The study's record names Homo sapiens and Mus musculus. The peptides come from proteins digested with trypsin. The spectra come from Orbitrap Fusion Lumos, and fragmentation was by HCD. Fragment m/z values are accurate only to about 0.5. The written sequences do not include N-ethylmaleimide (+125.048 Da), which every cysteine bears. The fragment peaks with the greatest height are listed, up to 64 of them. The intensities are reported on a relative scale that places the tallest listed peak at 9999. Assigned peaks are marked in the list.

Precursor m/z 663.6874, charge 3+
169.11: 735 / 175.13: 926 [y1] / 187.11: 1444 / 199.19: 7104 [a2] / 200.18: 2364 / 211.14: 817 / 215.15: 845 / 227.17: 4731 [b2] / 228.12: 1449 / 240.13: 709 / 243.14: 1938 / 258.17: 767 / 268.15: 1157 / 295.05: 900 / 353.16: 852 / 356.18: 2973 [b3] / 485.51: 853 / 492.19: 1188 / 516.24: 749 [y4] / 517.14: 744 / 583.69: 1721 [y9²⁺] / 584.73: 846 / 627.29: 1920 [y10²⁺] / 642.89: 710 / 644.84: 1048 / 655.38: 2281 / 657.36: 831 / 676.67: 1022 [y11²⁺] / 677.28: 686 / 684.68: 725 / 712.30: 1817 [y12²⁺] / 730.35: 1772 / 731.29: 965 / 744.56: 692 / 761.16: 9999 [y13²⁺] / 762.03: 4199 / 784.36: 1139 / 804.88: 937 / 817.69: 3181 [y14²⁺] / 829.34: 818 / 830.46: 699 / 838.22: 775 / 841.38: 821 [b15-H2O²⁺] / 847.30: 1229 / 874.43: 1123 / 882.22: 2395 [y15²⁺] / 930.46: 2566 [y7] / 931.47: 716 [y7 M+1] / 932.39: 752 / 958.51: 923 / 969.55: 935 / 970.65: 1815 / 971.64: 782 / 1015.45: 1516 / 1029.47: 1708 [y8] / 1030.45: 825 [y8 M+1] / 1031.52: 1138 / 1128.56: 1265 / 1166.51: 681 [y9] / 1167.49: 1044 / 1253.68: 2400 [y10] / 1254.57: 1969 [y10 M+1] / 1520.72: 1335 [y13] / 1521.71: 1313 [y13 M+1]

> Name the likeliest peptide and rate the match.
LLEIPAVSHVCADLLDR 99%

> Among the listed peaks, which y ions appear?
y1, y4, y7, y8, y9, y10, y11, y12, y13, y14 and y15.

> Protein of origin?
Zinc finger and BTB domain-containing protein 7A (ZBTB7A, O95365, Homo sapiens), residues 113 to 129.